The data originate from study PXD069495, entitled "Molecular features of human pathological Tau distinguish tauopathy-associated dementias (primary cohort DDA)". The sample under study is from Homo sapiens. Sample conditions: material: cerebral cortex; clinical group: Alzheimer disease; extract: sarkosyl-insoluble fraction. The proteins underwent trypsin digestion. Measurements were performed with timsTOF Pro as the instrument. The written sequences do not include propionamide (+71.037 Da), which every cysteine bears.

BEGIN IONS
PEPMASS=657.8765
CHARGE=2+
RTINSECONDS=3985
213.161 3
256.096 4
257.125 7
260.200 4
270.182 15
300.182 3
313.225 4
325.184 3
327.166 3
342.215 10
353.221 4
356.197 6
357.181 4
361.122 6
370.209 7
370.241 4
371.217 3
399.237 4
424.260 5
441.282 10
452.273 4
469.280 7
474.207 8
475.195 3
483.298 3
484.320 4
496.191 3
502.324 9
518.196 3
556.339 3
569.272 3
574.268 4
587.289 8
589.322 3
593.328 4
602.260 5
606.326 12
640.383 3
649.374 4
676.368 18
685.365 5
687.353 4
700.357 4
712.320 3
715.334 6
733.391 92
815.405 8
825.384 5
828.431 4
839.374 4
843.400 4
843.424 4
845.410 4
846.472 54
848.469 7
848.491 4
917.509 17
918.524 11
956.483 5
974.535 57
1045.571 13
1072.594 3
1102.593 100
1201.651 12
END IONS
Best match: LVGAGAIGCELLK [99%]
PTMs: only the fixed ones | Formula: C58H103N15O17S | Theoretical neutral mass: 1313.7377 Da | Intensity explained: 65% | Bonds covered: 10 of 12 | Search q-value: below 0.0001 | Order taken from the database: E10-L11, L12-K13
Identified fragments: b2 = 213.16, int GAGA = 257.13, y2 = 260.20, b3 = 270.18, a6 = 441.28, b6 = 469.28, y4-H2O = 484.32, y4 = 502.32, prec-NH3²⁺ = 649.37, y5 = 676.37, y6 = 733.39, y7 = 846.47, y8 = 917.51, y9 = 974.54, y10 = 1045.57, y11 = 1102.59, y12 = 1201.65